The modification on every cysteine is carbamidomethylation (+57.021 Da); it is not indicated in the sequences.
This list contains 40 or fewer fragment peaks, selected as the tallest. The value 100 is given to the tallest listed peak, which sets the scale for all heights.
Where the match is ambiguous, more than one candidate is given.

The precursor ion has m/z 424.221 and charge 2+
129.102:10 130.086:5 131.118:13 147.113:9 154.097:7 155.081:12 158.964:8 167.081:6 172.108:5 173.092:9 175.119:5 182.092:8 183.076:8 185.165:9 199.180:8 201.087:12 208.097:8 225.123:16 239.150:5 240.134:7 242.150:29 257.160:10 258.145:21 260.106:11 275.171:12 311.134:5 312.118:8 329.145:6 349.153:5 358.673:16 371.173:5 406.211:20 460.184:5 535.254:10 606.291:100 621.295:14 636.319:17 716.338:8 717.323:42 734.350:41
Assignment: IQAEMQK
Confidence: confident, 99%
Mods: none; Share of listed intensity explained: 73%; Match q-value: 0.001; Protein match: Uncharacterized protein (MGAL_10B077567, A0A8B6HIW0); Residues: 306-312; Neutral mass: 846.427 Da
Fragment matches:
129.102 10 y1-H2O
130.086 5 y1-NH3
131.118 13 ?
147.113 9 y1
154.097 7 ?
155.081 12 ?
158.964 8 ?
167.081 6 ?
172.108 5 ?
173.092 9 int AE-CO
175.119 5 ?
182.092 8 ?
183.076 8 int AE-H2O
185.165 9 ?
199.180 8 ?
201.087 12 int AE
208.097 8 ?
225.123 16 b2-NH3
239.150 5 ?
240.134 7 ?
242.150 29 b2
257.160 10 y2-H2O
258.145 21 y2-NH3
260.106 11 int MQ
275.171 12 y2
311.134 5 int QAE-H2O
312.118 8 ?
329.145 6 int QAE
349.153 5 ?
358.673 16 y6-H2O++
371.173 5 ?
406.211 20 y3
460.184 5 int QAEM
535.254 10 y4
606.291 100 y5
621.295 14 ?
636.319 17 ?
716.338 8 y6-H2O
717.323 42 y6-NH3
734.350 41 y6

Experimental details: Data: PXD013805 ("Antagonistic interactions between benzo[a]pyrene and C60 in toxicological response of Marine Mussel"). The material is from Mytilus galloprovincialis. Sample details: material: digestive gland. The proteins were cleaved with trypsin. For these measurements the instrument was LTQ Orbitrap Velos.